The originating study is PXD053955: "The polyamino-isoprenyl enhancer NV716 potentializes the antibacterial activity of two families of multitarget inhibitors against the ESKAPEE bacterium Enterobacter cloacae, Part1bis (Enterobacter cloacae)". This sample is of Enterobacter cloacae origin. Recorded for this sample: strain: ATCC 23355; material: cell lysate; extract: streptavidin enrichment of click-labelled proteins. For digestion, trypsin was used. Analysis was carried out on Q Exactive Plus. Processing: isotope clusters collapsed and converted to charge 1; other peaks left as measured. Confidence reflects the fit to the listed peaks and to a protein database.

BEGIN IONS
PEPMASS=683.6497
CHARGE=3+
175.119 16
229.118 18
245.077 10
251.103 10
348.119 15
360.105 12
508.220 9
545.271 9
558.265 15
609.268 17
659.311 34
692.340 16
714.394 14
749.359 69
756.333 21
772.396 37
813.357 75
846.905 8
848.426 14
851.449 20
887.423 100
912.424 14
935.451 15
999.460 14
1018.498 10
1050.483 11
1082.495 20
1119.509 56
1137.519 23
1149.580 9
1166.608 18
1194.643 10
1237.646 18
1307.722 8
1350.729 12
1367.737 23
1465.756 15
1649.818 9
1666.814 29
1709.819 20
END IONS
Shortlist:
- RQASDTIDYSVGFTDM[Oxidation]AR: 0.99
Modifications: oxidation on M16; Mass error: +0.2 ppm; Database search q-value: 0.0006; Protein's organism: Enterobacter cloacae; Measured neutral mass: 2047.927 Da
Labelled peaks: 887.423 is b8 | 813.357 is y7 | 749.359 is y7-64 | 1119.509 is b10-18 | 772.396 is b7 | 659.311 is b6 | 1137.519 is b10 | 756.333 is y6 | 229.118 is int. ID | 609.268 is y5 | 175.119 is y1 | 692.340 is y6-64 | 558.265 is b5 | 848.426 is y8-64 | 912.424 is y8 | 999.460 is y9 | 1050.483 is b9 | 251.103 is int. YS | 545.271 is y5-64 | 508.220 is y4